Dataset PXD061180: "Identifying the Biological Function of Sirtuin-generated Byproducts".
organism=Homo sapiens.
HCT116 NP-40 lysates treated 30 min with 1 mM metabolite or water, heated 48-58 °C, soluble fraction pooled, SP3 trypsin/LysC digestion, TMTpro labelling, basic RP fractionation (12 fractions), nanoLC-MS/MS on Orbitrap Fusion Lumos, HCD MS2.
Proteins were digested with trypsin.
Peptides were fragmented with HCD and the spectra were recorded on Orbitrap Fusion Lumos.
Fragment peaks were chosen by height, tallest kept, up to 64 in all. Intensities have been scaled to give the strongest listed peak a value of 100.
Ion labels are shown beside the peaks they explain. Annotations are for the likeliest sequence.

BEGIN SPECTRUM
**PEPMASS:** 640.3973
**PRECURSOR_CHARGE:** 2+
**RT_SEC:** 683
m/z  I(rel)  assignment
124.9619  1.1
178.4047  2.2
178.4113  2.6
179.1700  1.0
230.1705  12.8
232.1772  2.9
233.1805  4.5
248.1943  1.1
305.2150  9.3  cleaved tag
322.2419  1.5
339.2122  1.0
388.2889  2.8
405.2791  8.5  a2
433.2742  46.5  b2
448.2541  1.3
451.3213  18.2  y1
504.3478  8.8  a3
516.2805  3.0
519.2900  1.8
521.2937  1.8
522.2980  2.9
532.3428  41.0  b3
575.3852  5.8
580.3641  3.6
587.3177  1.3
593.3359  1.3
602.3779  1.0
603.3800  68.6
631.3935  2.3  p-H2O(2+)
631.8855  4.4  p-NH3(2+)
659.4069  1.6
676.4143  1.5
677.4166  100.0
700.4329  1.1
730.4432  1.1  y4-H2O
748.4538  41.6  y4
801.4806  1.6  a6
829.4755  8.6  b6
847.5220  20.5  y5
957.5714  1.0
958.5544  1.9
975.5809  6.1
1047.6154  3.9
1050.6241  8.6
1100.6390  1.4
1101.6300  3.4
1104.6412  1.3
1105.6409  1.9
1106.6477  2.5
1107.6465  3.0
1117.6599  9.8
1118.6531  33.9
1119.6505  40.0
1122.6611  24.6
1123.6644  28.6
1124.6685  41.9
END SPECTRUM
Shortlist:
1) [TMTpro]-AGVPEAK[TMTpro] | 40%
2) none of these | 60%
Neutral mass: 1278.780 Da